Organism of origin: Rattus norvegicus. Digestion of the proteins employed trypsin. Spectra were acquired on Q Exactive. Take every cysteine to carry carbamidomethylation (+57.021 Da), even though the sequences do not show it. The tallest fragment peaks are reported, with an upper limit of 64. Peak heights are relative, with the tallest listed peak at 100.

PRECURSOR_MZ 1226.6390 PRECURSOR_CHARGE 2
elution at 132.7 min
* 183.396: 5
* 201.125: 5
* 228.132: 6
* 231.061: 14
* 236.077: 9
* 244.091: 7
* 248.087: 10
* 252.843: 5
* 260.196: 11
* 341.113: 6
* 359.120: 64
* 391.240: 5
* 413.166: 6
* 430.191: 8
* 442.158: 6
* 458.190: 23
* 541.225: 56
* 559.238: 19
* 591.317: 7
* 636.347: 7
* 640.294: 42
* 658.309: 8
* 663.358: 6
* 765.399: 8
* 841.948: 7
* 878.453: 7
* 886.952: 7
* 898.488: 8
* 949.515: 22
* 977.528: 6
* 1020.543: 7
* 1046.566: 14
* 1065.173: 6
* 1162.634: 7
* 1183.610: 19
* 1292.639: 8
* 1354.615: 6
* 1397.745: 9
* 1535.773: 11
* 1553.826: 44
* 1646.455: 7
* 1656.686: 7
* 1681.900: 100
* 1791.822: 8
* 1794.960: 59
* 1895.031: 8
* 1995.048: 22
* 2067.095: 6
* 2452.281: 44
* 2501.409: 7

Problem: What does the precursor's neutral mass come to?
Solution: Applying (m/z − 1.00728) × 2 yields 2451.263 Da.

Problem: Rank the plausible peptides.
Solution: DDQVTVIGAGVTLHEALAAAEMLK, 99%

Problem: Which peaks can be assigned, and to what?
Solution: internal VT (201.125), b2 (231.061), internal DQ (244.091), y2 (260.196), b3-H2O (341.113), b3 (359.120), y3 (391.240), a4 (430.191), b4 (458.190), b5-H2O (541.225), b5 (559.238), y5 (591.317), b6-H2O (640.294), b6 (658.309), b18-H2O 2+ (886.952), y10 (1046.566), y11 (1183.610), y13 (1397.745), b15 (1535.773), y15 (1553.826), y17 (1681.900), y18 (1794.960), precursor (2452.281)